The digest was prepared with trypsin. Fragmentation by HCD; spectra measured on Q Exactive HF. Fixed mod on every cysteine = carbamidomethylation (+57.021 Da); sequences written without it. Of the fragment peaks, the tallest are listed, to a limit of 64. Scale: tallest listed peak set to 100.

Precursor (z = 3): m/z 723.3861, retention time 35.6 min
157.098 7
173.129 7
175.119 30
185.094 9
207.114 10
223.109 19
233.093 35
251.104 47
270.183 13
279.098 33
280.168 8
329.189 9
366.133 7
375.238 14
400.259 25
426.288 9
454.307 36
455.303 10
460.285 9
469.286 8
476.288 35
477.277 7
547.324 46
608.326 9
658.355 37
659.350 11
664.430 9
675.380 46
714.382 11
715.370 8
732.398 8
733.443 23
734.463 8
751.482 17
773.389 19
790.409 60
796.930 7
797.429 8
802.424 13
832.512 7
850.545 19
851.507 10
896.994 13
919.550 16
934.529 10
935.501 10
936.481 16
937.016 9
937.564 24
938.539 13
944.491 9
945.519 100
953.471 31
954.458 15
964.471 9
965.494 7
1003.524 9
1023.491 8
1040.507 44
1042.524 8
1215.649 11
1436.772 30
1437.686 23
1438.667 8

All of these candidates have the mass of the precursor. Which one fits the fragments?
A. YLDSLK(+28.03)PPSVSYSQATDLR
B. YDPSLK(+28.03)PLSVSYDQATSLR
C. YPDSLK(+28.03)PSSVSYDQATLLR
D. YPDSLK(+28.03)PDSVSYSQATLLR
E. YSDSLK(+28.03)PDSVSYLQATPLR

YDPSLK(+28.03)PLSVSYDQATSLR, choice B.

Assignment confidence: very likely
Peak annotations: 175.12 (y1), 375.24 (y3), 476.29 (y4), 547.32 (y5), 675.38 (y6), 790.41 (y7), 953.47 (y8), 1040.51 (y9), 796.93 (y14++), 896.99 (y16++), 945.52 (y17++), 279.10 (b2), 732.40 (b6), 1215.65 (b11), 608.33 (b11++), 658.36 (y6-NH3), 329.19 (y6-H2O++), 773.39 (y7-NH3), 1023.49 (y9-NH3), 937.02 (y17-NH3++), 714.38 (b6-H2O), 715.37 (b6-NH3), 251.10 (a2), 157.10 (int. PS-CO), 185.09 (int. PS), 366.13 (int. SYD), 454.31 (int. PSLK(+28.03)), 797.43 (y14++ iso1)